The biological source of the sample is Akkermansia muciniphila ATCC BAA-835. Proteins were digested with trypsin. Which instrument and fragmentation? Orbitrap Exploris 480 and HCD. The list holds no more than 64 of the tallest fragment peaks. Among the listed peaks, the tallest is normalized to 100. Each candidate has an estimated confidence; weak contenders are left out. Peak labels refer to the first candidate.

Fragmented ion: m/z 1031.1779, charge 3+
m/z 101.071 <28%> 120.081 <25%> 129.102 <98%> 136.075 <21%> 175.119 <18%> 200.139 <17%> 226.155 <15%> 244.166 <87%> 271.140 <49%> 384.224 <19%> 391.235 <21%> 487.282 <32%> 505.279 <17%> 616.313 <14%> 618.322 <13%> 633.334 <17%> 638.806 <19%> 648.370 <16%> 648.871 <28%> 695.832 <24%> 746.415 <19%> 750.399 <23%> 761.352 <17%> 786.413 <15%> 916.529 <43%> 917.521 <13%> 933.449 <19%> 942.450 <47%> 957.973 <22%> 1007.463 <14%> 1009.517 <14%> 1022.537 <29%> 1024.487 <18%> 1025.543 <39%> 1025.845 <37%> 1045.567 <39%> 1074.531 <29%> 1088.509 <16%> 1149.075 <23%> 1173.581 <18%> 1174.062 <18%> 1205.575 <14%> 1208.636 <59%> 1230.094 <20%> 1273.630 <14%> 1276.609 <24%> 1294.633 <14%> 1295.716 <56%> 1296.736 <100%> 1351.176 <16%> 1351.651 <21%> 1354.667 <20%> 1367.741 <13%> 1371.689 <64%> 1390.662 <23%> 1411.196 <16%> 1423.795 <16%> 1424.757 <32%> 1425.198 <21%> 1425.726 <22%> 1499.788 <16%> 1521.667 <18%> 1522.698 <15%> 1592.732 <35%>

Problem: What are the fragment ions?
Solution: 101.071 = imm Q; 120.081 = imm F; 129.102 = y1-H2O; 136.075 = imm Y; 200.139 = int AK; 226.155 = y2-H2O; 244.166 = y2; 271.140 = b3; 384.224 = b4; 391.235 = y3; 505.279 = y4; 616.313 = y5-NH3; 618.322 = b6; 633.334 = y5; 638.806 = b12++; 695.832 = b13++; 746.415 = y6; 750.399 = y12++; 761.352 = b14++; 916.529 = y8; 933.449 = b17-H2O++; 942.450 = b17++; 1045.567 = y9; 1074.531 = b10; 1088.509 = b19++; 1205.575 = b11; 1208.636 = y10; 1230.094 = b22++; 1276.609 = b12; 1354.667 = y23++; 1371.689 = y11; 1390.662 = b13; 1411.196 = y24++; 1499.788 = y12; 1592.732 = b15

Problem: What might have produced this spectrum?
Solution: AAQIYAGRQDMANMAKYYEGLIQNFPK
Posterior probability: 0.99
Other contenders: none close